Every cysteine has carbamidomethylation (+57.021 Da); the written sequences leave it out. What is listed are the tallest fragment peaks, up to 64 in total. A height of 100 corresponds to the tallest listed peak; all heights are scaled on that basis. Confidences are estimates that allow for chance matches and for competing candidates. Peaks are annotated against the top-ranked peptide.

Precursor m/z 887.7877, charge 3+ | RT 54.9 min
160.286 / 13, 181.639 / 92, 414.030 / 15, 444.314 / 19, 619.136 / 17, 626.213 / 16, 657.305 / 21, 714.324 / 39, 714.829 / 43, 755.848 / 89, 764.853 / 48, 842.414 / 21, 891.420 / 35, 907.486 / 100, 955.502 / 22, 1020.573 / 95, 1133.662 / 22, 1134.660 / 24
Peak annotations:
mz,ion
444.314,y4
907.486,y8
1020.573,y9 +L
1133.662,y10 +L
842.414,b7
955.502,b8 +I
657.305,b11^2 +NED
714.324,b12^2 +N
764.853,b13^2 +T
755.848,b13-18^2
714.829,b12^2 M+1
1134.660,y10 M+1
Likeliest peptide: PLIEHHDINEDNTLLGNYEALIK
Probability correct: 0.90
Modifications: none | Matched intensity: 74% | Cleavages seen: 8 of 22 | Taxon: Saccharomyces cerevisiae | Observed mass: 2660.341 Da

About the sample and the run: Organism: Saccharomyces cerevisiae. Experimental condition: strain: BY4741; material: isolated vacuoles; genotype: wild type; time: stationary phase. Protein digestion was performed with trypsin. Precursors were fragmented using HCD; instrument: Orbitrap Eclipse.